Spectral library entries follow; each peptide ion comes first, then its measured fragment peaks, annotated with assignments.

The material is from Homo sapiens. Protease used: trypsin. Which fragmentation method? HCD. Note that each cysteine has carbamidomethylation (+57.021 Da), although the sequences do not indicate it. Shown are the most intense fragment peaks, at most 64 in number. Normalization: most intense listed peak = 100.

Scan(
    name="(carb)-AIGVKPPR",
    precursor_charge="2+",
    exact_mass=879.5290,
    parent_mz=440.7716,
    m_z=np.array([120.081, 129.102, 130.086, 136.076, 147.113, 157.098, 157.134, 158.092, 169.134, 173.129, 175.119, 183.113, 185.129, 185.165, 187.145, 197.129, 200.140, 201.124, 203.102, 228.135, 228.171, 240.651, 242.150, 244.165, 246.182, 249.163, 253.130, 255.146, 258.146, 272.173, 285.156, 297.156, 309.193, 318.094, 327.132, 327.208, 328.181, 343.235, 348.157, 351.215, 352.198, 357.226, 362.183, 369.225, 371.241, 383.751, 389.252, 419.269, 432.260, 484.557, 497.320, 515.320, 518.293, 539.285, 543.288, 592.283, 596.390, 624.314, 636.386, 653.409, 662.339, 679.309, 766.495, 830.418]),
    intensity=np.array([11, 69, 12, 7, 14, 5, 16, 6, 3, 28, 29, 6, 5, 3, 3, 4, 10, 9, 6, 11, 3, 5, 15, 8, 5, 9, 3, 5, 4, 5, 34, 3, 4, 5, 4, 30, 5, 7, 3, 5, 13, 4, 6, 69, 4, 19, 6, 19, 3, 3, 43, 5, 10, 5, 7, 3, 17, 3, 5, 100, 4, 6, 8, 5]),
    ann=["", "int(GV-CO)", "", "", "", "int(GV)", "", "y1-NH3", "", "", "y1", "", "", "", "", "", "a2", "", "", "b2", "int(VK)", "y4-NH3(2+)", "", "", "", "y4(2+)", "", "y2-NH3", "", "y2", "b3", "", "", "", "", "y6(2+)", "", "", "", "y3-H2O", "y3-NH3", "", "", "y3", "", "y7(2+)", "", "", "prec-NH3(2+)", "", "y4", "", "", "", "", "", "y5", "", "y6-NH3", "y6", "", "", "y7", ""]
)
How sure: confident, 99%

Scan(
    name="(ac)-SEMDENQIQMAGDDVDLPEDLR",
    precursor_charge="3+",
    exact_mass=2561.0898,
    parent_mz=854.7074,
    m_z=np.array([112.040, 130.051, 136.076, 175.120, 186.088, 187.109, 199.072, 241.083, 242.151, 243.110, 245.078, 259.094, 285.157, 288.083, 288.204, 315.168, 330.131, 342.131, 354.141, 358.109, 359.120, 362.140, 372.153, 376.117, 390.135, 403.232, 487.173, 490.164, 502.179, 505.161, 571.322, 600.265, 601.196, 612.299, 616.193, 618.221, 629.328, 634.205, 730.241, 742.413, 832.320, 842.336, 857.440, 859.293, 859.466, 876.307, 956.515, 971.385, 972.363, 981.997, 982.494, 989.392, 1010.574, 1071.541, 1082.058, 1138.587, 1139.089, 1186.570, 1187.558, 1188.617, 1243.582, 1248.491, 1314.632, 1445.671]),
    intensity=np.array([4, 14, 4, 8, 4, 4, 6, 39, 5, 8, 7, 19, 11, 6, 45, 12, 4, 4, 4, 7, 11, 6, 4, 10, 11, 6, 5, 4, 4, 8, 5, 4, 5, 4, 4, 5, 100, 7, 4, 41, 4, 4, 65, 4, 6, 21, 12, 4, 7, 15, 22, 12, 5, 13, 9, 5, 15, 6, 5, 4, 23, 5, 12, 6]),
    ann=["", "b1", "", "y1", "", "", "", "b2-H2O", "int(QI)", "int(NQ)", "int(DE)", "b2", "", "int(GDD)", "y2", "y5(2+)", "int(DDV)", "int(PED)", "int(ENQ-H2O)", "int(EMD-H2O)", "int(DEN)", "a3", "int(ENQ)", "int(EMD)", "b3", "y3", "", "int(MDEN)", "", "b4", "", "", "", "y5-NH3", "b5-H2O", "", "y5", "b5", "b6-H2O", "y6", "", "", "y7", "", "", "b7", "y8", "b8-H2O", "b8-NH3", "", "", "b8", "", "y9", "", "", "", "y10", "", "", "y11", "b10", "y12", "y13"]
)
How sure: confident, 99%

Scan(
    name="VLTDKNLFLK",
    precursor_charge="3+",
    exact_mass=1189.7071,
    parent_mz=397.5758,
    m_z=np.array([102.055, 104.053, 110.071, 120.081, 125.107, 129.102, 130.086, 136.075, 142.123, 143.117, 147.112, 152.107, 158.092, 169.133, 171.076, 171.112, 175.119, 185.164, 186.124, 187.144, 197.128, 213.158, 215.138, 217.081, 226.117, 228.134, 233.163, 244.129, 260.197, 288.202, 313.059, 321.663, 341.054, 346.188, 358.130, 375.200, 376.198, 381.747, 393.224, 407.264, 417.245, 439.257, 467.770, 474.264, 480.778, 481.274, 489.783, 494.776, 520.350, 524.262, 546.321, 572.299, 581.284, 623.348, 634.394, 679.330, 682.333, 692.316, 699.336, 701.383, 719.371, 762.488, 832.447, 877.511]),
    intensity=np.array([9, 4, 14, 100, 4, 86, 36, 10, 20, 17, 51, 9, 4, 9, 5, 3, 26, 72, 4, 40, 4, 17, 15, 5, 9, 4, 4, 4, 21, 41, 8, 9, 8, 3, 4, 10, 4, 9, 10, 11, 4, 11, 4, 10, 3, 4, 36, 8, 8, 8, 12, 3, 72, 11, 16, 4, 39, 9, 4, 7, 9, 17, 8, 15]),
    ann=["", "", "", "immonium F", "", "y1-H2O", "y1-NH3", "", "", "", "y1", "", "", "", "", "", "", "a2", "", "int(LT-CO)", "int(LT-H2O)", "b2", "int(LT)", "int(TD)", "", "int(NL)", "", "int(DK)", "y2", "", "", "", "", "", "", "int(NLF)", "", "y6(2+)", "", "y3", "", "y7(2+)", "", "", "y8-H2O(2+)", "y8-NH3(2+)", "y8(2+)", "", "y4", "", "y9(2+)", "", "", "", "y5", "", "", "", "", "", "", "y6", "", "y7"]
)
How sure: confident, 99%